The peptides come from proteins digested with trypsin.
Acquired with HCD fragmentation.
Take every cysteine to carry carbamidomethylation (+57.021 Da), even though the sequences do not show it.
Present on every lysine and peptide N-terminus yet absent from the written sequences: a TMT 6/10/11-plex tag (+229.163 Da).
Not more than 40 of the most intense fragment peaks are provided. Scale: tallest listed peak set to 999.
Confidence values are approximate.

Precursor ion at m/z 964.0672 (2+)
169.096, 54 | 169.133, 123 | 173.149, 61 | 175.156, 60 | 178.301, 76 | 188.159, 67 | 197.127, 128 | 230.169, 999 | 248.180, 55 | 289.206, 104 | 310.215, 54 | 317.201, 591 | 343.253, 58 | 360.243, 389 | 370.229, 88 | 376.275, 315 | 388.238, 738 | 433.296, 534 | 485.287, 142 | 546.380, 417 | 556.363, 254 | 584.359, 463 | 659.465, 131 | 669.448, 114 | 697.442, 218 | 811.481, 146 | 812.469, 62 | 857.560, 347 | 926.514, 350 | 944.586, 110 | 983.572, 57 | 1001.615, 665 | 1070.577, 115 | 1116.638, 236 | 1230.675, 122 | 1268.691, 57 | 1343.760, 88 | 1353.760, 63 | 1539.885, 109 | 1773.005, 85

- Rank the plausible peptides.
  SAPVINN[Deamidated]GSPTILGK
Probability correct: 99%
Other contenders: none close

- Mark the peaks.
  230.169: cleaved tag
388.238: b2
1001.615: y8
317.201: b1
433.296: y2
584.359: b4
546.380: y3
360.243: a2
926.514: b7
857.560: y6
376.275: y1
556.363: a4
1116.638: y9
697.442: b5
811.481: b6
485.287: b3
659.465: y4
197.127: internal PV
169.133: internal PV-CO
1230.675: y10
1070.577: b9
669.448: a5
944.586: y7
1539.885: y13
289.206: a1
1343.760: y11
370.229: b2-H2O
169.096: internal AP